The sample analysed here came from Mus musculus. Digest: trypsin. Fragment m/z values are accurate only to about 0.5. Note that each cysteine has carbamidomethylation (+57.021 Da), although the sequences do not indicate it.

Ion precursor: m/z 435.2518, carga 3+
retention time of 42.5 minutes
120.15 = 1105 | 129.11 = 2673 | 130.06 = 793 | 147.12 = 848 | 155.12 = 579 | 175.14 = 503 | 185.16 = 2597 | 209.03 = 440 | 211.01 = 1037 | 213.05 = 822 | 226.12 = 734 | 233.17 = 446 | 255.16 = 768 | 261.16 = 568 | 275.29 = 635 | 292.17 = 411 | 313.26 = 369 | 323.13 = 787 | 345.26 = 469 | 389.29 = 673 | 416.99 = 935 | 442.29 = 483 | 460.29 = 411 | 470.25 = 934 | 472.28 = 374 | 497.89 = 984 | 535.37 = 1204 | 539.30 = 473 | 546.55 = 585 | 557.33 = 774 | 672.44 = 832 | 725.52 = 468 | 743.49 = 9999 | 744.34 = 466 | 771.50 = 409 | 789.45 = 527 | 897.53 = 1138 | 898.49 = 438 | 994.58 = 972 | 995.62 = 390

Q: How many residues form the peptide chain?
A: Number of residues: 12.

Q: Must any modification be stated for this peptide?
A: No, none to report.

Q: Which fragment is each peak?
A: y1 at 147.12, y2 at 275.29, y8 at 897.53, y9 at 994.58, y9^2 at 497.89, y10^2 at 546.55, b2 at 213.05, y1-18 at 129.11, b3-18 at 292.17, b4-18 at 389.29, a2 at 185.16, y4 or b6 at 535.37, imm F at 120.15, y8 13C at 898.49, y9 13C at 995.62

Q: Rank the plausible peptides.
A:
  VIPPGAFSPYKK 0.99

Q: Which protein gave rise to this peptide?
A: Slit homolog 2 protein (Slit2, Q9R1B9), residues 314 to 325.